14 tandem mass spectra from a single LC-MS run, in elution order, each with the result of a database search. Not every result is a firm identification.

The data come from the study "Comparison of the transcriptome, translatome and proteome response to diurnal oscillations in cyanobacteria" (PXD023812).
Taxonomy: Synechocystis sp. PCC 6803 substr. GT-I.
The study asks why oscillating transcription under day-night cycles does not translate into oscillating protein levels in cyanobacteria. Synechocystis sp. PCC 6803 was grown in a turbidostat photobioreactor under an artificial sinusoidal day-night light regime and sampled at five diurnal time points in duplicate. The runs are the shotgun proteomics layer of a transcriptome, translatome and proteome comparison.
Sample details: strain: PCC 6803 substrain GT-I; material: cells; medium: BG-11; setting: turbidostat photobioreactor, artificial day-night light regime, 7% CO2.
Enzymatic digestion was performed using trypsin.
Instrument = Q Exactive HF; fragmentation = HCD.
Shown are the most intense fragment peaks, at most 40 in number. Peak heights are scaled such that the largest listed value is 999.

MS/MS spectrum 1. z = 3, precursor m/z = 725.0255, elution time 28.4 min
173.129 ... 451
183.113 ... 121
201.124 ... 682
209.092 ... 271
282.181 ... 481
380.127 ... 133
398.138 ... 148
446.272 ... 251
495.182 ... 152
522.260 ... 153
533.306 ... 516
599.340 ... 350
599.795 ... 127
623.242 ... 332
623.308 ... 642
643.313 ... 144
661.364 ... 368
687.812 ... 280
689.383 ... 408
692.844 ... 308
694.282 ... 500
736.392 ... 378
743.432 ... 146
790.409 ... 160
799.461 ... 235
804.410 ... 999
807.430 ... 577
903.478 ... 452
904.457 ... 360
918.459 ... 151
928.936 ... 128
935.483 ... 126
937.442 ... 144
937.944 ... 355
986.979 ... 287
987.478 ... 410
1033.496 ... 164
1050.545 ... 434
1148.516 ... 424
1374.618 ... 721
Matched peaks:
y4: 446.272
y5 +S: 533.306
y6 +Q: 661.364
y7 +E: 790.409
y8 +N: 904.457
y9 +E: 1033.496
y10 +N[Deamidated]: 1148.516
y12 +PE: 1374.618
y12^2: 687.812
y16^2: 937.442
y17^2 +V: 986.979
b2 +VT: 201.124
b7: 799.461
y16-NH3^2: 928.936
b2-H2O: 183.113
b3-H2O: 282.181
a2: 173.129
y17^2 13C: 987.478
Likeliest peptide: VTVLEKEPEN[Deamidated]ENEQSGTLR (confident)
Matched intensity: 46%
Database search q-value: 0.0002
Protein: CRISPR type III-associated protein domain-containing protein (sll7085, Q6ZEB3)
Location: 323-341

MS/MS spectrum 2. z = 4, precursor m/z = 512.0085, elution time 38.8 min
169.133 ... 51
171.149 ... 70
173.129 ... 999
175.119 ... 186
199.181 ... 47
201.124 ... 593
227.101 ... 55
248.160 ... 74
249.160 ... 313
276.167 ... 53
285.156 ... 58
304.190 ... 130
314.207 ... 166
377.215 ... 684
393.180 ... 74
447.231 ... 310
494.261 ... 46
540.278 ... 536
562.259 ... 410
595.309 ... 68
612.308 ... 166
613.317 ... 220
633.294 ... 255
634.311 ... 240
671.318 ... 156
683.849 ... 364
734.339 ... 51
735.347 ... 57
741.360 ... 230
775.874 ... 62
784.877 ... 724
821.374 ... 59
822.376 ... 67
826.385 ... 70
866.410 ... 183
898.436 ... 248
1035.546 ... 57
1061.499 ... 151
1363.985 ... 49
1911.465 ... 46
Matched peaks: -
Likeliest peptide: none found

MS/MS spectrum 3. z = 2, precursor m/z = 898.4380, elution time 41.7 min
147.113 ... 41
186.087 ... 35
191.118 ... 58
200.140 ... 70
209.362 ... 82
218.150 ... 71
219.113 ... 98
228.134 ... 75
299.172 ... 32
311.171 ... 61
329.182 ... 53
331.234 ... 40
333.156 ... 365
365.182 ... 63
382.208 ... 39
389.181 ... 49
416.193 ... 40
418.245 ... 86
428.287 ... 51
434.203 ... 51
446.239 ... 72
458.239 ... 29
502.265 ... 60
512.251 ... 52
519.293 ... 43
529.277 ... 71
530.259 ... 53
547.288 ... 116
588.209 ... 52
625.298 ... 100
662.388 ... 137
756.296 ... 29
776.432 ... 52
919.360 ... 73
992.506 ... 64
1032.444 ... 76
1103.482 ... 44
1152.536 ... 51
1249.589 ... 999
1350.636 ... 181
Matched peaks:
y1 +K: 147.113
y2 +A: 218.150
y3 +L: 331.234
y6 +PAY: 662.388
y7 +N: 776.432
y9 +SE: 992.506
y10 +C[Carbamidomethyl]: 1152.536
y11 +P: 1249.589
y11^2: 625.298
y12 +T: 1350.636
b2 +FA: 219.113
b3 +N: 333.156
b4 +L: 446.239
b5 +T: 547.288
y2-H2O: 200.140
b5-H2O: 529.277
b5-NH3: 530.259
a2: 191.118
a4: 418.245
a5: 519.293
internal-AN: 186.087
internal-NL: 228.134
internal-ANL: 299.172
internal-NLT-H2O: 311.171
internal-NLT: 329.182
internal-PC[Carbamidomethyl]SEN: 588.209
Likeliest peptide: FANLTPC[Carbamidomethyl]SENPAYLAK (confident)
Matched intensity: 81%
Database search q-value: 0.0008
Protein: Photosystem I reaction center subunit III (psaF, P29256)
Location: 26-41

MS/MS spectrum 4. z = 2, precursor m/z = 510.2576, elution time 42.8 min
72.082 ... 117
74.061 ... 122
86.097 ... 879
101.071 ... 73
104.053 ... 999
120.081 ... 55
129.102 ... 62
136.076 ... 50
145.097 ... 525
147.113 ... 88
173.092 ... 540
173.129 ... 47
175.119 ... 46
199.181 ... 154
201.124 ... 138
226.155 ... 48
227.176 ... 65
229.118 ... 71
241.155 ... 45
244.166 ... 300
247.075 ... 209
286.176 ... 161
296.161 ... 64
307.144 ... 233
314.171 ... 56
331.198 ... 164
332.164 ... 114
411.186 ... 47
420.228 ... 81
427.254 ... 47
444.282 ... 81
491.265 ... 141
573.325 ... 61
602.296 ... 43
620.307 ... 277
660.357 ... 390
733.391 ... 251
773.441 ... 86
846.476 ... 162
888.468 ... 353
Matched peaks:
y1 +K: 147.113
y2 +P: 244.166
y3 +S: 331.198
y4 +L: 444.282
y5 +E: 573.325
y6 +S: 660.357
y7 +L: 773.441
y8 +N[Deamidated]: 888.468
b2 +MN[Deamidated]: 247.075
y1-H2O: 129.102
y2-H2O: 226.155
y3-NH3: 314.171
y4-NH3: 427.254
a3: 332.164
internal-LS-CO: 173.129
internal-LS: 201.124
internal-N[Deamidated]L: 229.118
imm(L/I): 86.097
imm(M): 104.053
Likeliest peptide: MN[Deamidated]LSELSPK (confident)
Matched intensity: 56%
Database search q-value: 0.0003
Protein: Large ribosomal subunit protein uL15 (rplO, P73303)
Location: 1-9

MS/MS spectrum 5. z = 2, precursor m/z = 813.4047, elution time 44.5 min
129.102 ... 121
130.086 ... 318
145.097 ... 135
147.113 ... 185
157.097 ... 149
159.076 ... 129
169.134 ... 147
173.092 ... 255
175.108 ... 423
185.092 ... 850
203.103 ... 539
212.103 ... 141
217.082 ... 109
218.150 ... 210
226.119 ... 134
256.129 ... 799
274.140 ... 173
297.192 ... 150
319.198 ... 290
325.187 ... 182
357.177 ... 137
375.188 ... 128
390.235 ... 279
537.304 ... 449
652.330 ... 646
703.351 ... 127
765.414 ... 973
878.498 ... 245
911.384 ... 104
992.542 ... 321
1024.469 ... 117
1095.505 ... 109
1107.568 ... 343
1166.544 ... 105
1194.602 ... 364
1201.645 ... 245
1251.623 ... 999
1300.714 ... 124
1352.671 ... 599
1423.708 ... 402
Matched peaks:
y1 +K: 147.113
y2 +A: 218.150
y3 +T: 319.198
y4 +A: 390.235
y5 +F: 537.304
y6 +D: 652.330
y7 +I: 765.414
y8 +I: 878.498
y9 +N: 992.542
y10 +N[Deamidated]: 1107.568
y11 +S: 1194.602
y12 +G: 1251.623
y13 +T: 1352.671
y14 +A: 1423.708
b2 +TT: 203.103
b3 +A: 274.140
b4 +T: 375.188
y1-H2O: 129.102
y1-NH3: 130.086
y14-H2O^2: 703.351
b2-H2O: 185.092
b3-H2O: 256.129
b4-H2O: 357.177
a2: 175.108
internal-TA-CO: 145.097
internal-TG: 159.076
internal-TA: 173.092
Likeliest peptide: TTATGSN[Deamidated]NIIDFATAK (probable)
Matched intensity: 85%
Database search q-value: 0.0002
Protein: Uncharacterized thylakoid-associated protein sll0982 (sll0982, P73152)
Location: 87-102

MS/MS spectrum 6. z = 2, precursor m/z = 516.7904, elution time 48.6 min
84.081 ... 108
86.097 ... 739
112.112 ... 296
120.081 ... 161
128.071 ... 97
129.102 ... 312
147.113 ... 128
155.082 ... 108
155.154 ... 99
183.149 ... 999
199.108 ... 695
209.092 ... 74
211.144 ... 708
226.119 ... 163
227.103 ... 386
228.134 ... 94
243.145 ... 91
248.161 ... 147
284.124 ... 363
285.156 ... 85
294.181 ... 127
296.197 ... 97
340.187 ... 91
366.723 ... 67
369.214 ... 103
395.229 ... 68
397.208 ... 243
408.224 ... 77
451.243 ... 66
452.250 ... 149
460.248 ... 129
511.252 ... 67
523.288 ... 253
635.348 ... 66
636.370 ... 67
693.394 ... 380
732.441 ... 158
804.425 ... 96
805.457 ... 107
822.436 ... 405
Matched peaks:
y1 +K: 147.113
y2 +T: 248.161
y3 +F: 395.229
y4 +G: 452.250
y5 +A: 523.288
y6 +I: 636.370
y7 +G: 693.394
y8 +E: 822.436
b2 +[Delta:H(2)C(2)]-LA: 211.144
b3 +E: 340.187
b4 +G: 397.208
y1-H2O: 129.102
y8-H2O: 804.425
a1: 112.112
a2: 183.149
a4: 369.214
imm(K-NH3): 84.081
imm(L/I): 86.097
imm(F): 120.081
Likeliest peptide: [Delta:H(2)C(2)]-LAEGIAGFTK (likely)

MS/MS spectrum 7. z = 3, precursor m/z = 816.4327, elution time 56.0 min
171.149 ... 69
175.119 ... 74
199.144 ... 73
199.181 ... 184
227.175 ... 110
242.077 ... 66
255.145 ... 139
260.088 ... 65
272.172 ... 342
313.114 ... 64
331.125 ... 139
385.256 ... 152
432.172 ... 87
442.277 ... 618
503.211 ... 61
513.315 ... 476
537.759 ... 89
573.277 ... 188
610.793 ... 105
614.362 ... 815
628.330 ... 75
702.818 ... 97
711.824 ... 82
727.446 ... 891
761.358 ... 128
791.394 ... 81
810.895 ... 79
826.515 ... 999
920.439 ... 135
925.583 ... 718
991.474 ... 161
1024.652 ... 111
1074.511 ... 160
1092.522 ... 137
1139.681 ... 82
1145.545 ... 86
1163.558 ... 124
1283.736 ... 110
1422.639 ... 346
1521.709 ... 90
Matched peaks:
y1 +R: 175.119
y2 +P: 272.172
y3 +L: 385.256
y4 +G: 442.277
y5 +A: 513.315
y6 +T: 614.362
y7 +I: 727.446
y8 +V: 826.515
y9 +V: 925.583
y10 +V: 1024.652
y11 +D: 1139.681
y13 +GS: 1283.736
b2 +II: 227.175
b6: 628.330
b7 +Y: 791.394
b8 +E: 920.439
b9 +A: 991.474
b10 +T: 1092.522
b11 +A: 1163.558
b14 +GSD: 1422.639
b15 +V: 1521.709
y2-NH3: 255.145
b10-H2O: 1074.511
b11-H2O: 1145.545
a2: 199.181
internal-VV-CO: 171.149
internal-VV: 199.144
internal-GSD-H2O: 242.077
internal-GSD: 260.088
internal-AGSD: 331.125
Likeliest peptide: IIGTNEYEATAGSDVVVITAGLPR via the M+1 peak (confident)
Matched intensity: 89%
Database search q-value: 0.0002
Protein: Malate dehydrogenase (mdh, Q55383)
Location: 70-93

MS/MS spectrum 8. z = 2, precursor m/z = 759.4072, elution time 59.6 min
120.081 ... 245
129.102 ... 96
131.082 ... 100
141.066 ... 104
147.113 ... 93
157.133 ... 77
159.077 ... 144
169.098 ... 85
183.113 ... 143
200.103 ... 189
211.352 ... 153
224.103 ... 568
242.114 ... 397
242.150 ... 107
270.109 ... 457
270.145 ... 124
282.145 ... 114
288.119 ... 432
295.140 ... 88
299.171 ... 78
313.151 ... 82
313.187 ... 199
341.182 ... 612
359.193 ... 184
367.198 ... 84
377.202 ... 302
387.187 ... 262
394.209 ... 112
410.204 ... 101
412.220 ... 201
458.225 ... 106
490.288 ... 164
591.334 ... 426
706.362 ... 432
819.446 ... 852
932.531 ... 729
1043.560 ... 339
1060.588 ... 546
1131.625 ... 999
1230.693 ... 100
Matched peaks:
y1 +K: 147.113
y3 +TE: 377.202
y4 +L: 490.288
y5 +T: 591.334
y6 +D: 706.362
y7 +I: 819.446
y8 +I: 932.531
y9 +Q: 1060.588
y10 +A: 1131.625
y11 +V: 1230.693
b2 +AS: 159.077
b3 +T[Formyl]: 288.119
b4 +V: 387.187
b5 +A: 458.225
y1-H2O: 129.102
y3-H2O: 359.193
y9-NH3: 1043.560
b2-H2O: 141.066
b3-H2O: 270.109
a2: 131.082
internal-AQ: 200.103
internal-QI: 242.150
internal-VAQ: 299.171
internal-AQI: 313.187
Likeliest peptide: AST[Formyl]VAQIIDTLTEK (probable)
Matched intensity: 70%
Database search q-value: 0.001
Protein: ATP synthase subunit alpha (atpA, P27179)
Location: 203-216

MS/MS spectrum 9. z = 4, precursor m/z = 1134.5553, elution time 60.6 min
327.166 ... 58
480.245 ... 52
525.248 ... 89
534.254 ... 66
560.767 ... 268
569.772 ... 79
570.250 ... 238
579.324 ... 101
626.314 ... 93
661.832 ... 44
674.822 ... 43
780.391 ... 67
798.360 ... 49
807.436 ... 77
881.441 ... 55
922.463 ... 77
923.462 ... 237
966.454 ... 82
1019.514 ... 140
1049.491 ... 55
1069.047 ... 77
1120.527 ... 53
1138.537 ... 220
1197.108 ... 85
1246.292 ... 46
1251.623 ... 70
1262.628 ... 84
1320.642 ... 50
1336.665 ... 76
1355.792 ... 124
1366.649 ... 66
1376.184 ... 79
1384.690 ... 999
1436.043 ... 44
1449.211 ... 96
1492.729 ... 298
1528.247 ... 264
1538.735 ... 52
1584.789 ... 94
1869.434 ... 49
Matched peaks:
y4: 579.324
y6 +LD: 807.436
y7 +D: 922.463
y9 +TD: 1138.537
y9^2: 569.772
y10 +L: 1251.623
y10^2: 626.314
y15^2: 881.441
y17^2 +YI: 1019.514
y18^2 +V: 1069.047
y20^2 +QQ: 1197.108
y21^2 +M: 1262.628
y23^2 +PF: 1384.690
y23^3: 923.462
y24^2 +E: 1449.211
y25^2 +S: 1492.729
y26^2 +A: 1528.247
y27^2 +I: 1584.789
y33^3: 1246.292
y38^3: 1436.043
b7: 798.360
b13: 1366.649
y9-H2O: 1120.527
y9-H2O^2: 560.767
y23-NH3^2: 1376.184
internal-PTQ: 327.166
internal-PTQNE: 570.250
Likeliest peptide: DIPTQNEPLGETAIASEPFMQQVYIARPEGLTDDLDFERK via the M+1 peak (probable)
Matched intensity: 83%
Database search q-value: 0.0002
Protein: Ferredoxin-dependent glutamate synthase 1 (gltB, P55037)
Location: 151-190

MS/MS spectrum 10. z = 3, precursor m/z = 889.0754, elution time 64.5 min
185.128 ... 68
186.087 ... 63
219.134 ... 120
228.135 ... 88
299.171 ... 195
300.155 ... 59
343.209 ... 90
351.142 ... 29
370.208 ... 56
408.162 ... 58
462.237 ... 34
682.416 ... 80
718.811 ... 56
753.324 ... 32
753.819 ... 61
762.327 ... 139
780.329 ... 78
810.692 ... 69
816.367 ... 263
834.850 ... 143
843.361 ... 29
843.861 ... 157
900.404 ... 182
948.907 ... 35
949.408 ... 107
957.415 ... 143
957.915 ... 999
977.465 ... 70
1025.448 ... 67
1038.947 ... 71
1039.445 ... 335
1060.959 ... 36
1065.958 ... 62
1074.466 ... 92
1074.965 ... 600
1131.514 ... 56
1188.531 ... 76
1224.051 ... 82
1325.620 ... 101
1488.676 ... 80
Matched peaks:
y2 +LS: 219.134
b3 +[Formyl]-ANH: 351.142
b4 +G: 408.162
b8: 780.329
b14^2: 718.811
b15^2 +S: 762.327
b16^2 +Y: 843.861
b17^2 +L: 900.404
b18^2 +D: 957.915
b19^2 +Y: 1039.445
b20^2 +A: 1074.965
b21^2 +I: 1131.514
b22^2 +N: 1188.531
b23^2 +A: 1224.051
b15-H2O^2: 753.324
b15-NH3^2: 753.819
b16-H2O^2: 834.850
b18-H2O^2: 948.907
b18-NH3^2: 949.408
b20-H2O^2: 1065.958
a2: 186.087
internal-AI: 185.128
internal-IN: 228.135
internal-AIN: 299.171
internal-AINA: 370.208
internal-YAIN: 462.237
Likeliest peptide: [Formyl]-ANHGLSGDARDEANSYLDYAINALS (unlikely); or ANHGLS[Formyl]GDARDEANSYLDYAINALS (unlikely)
Same sequence; the site is what is uncertain.

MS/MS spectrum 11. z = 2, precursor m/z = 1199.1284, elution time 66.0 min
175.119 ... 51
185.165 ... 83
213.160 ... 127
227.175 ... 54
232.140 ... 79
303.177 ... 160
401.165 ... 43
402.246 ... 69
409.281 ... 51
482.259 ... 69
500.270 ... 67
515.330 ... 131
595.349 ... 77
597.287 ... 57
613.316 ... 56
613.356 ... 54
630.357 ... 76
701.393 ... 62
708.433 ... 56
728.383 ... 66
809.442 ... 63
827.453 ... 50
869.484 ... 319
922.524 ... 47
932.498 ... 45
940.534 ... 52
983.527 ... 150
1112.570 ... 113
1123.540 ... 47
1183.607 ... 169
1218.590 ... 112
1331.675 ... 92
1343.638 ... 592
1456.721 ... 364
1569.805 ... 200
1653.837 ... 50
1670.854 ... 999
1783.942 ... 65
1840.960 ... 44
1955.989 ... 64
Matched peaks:
y1 +R: 175.119
y2 +G: 232.140
y3 +A: 303.177
y4 +V: 402.246
y5 +L: 515.330
y6 +D: 630.357
y7 +A: 701.393
y9 +PA: 869.484
y10 +N: 983.527
y11 +E: 1112.570
y12 +A: 1183.607
y13 +C[Carbamidomethyl]: 1343.638
y14 +I: 1456.721
y15 +L: 1569.805
y16 +T: 1670.854
y17 +I: 1783.942
y18 +G: 1840.960
y19 +N[Deamidated]: 1955.989
b2 +LV: 213.160
b6: 613.316
b8 +IT: 827.453
b9 +L: 940.534
y16-NH3: 1653.837
b8-H2O: 809.442
b9-H2O: 922.524
a2: 185.165
internal-LI: 227.175
internal-LDN[Deamidated]G: 401.165
Likeliest peptide: LVLDN[Deamidated]GITLIC[Carbamidomethyl]AENPAADLVAGR via the M+1 peak (probable)
Matched intensity: 85%
Protein: Processing protease (sll2009, P73669)
Location: 10-32

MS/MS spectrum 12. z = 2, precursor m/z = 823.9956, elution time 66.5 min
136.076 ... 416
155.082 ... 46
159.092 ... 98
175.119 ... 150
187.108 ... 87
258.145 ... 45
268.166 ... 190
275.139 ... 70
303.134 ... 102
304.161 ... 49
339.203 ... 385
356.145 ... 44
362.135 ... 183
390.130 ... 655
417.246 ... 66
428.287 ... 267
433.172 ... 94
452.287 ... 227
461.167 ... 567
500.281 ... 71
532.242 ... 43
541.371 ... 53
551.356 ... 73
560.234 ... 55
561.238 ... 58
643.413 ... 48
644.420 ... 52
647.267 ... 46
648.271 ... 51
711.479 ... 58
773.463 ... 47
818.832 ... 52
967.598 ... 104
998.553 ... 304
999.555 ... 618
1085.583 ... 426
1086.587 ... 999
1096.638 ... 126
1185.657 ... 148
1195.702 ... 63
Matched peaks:
y4: 428.287
y5 +L: 541.371
y7 +GL: 711.479
y10 +GAQ: 967.598
y11 +E: 1096.638
y12 +V: 1195.702
b2 +[Delta:H(2)C(2)]-AG: 155.082
b3 +L: 268.166
b4 +A: 339.203
b5 +L: 452.287
b6 +V: 551.356
Likeliest peptide: [Delta:H(2)C(2)]-AGLALVEGAQGLLPLAK (probable)
Matched intensity: 22%
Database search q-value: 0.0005
Protein: Uracil phosphoribosyltransferase (upp, P72753)
Location: 85-101

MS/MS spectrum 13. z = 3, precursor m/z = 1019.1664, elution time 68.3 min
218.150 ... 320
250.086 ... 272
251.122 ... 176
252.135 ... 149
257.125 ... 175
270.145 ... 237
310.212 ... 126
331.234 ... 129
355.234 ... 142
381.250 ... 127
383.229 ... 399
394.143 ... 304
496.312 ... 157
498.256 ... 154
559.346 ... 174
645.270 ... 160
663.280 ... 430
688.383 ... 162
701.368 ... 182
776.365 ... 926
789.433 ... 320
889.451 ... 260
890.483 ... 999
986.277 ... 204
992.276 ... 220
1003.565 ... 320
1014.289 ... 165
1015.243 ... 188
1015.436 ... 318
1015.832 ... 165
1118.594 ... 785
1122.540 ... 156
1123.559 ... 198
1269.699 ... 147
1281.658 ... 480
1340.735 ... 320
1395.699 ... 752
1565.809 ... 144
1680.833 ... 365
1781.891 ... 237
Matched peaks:
y2 +AK: 218.150
y3 +I: 331.234
y5 +DL: 559.346
y6 +E: 688.383
y7 +T: 789.433
y8 +T: 890.483
y9 +I: 1003.565
y10 +D: 1118.594
y11 +Y: 1281.658
y12 +N: 1395.699
y14 +GI: 1565.809
y15 +N[Deamidated]: 1680.833
y16 +T: 1781.891
b3 +MFD: 394.143
b6 +PTA: 663.280
b7 +I: 776.365
b8 +I: 889.451
b6-H2O: 645.270
a2: 251.122
internal-PTA-H2O: 252.135
internal-QQ: 257.125
internal-PTA: 270.145
internal-PTAI: 383.229
internal-PTAII: 496.312
Likeliest peptide: MFDPTAIIEQQTN[Deamidated]GINYDITTEDLIAK (probable)
Matched intensity: 74%
Protein: Sll0614 protein (sll0614, Q79F24)
Location: 1-27

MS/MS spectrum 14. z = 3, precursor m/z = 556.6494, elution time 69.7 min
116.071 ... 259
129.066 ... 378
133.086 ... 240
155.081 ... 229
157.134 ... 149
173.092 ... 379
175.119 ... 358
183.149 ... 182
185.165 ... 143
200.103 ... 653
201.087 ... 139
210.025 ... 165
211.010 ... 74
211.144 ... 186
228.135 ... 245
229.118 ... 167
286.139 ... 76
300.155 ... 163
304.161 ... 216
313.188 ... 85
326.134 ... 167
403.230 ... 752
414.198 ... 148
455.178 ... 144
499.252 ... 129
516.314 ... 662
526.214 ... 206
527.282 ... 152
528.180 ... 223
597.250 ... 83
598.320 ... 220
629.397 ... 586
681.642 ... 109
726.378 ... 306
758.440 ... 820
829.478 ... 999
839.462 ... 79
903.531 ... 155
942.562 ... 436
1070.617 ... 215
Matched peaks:
y1 +R: 175.119
y2 +E: 304.161
y3 +V: 403.230
y4 +L: 516.314
y5 +L: 629.397
y6 +E: 758.440
y7 +A: 829.478
y8 +I: 942.562
y9 +Q: 1070.617
b2 +GA: 129.066
b3 +A: 200.103
b4 +L: 313.188
b6 +N[Deamidated]A: 499.252
b7 +V: 598.320
b8 +Q: 726.378
b9 +I: 839.462
internal-AE-CO: 173.092
internal-AE: 201.087
internal-VQ: 228.135
internal-LN[Deamidated]: 229.118
internal-N[Deamidated]AV: 286.139
internal-ALN[Deamidated]: 300.155
internal-N[Deamidated]AVQ: 414.198
Likeliest peptide: GAALN[Deamidated]AVQIAELLVER (probable)
Matched intensity: 74%
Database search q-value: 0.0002
Protein: Aspartate-semialdehyde dehydrogenase (asd, Q55512)
Location: 320-335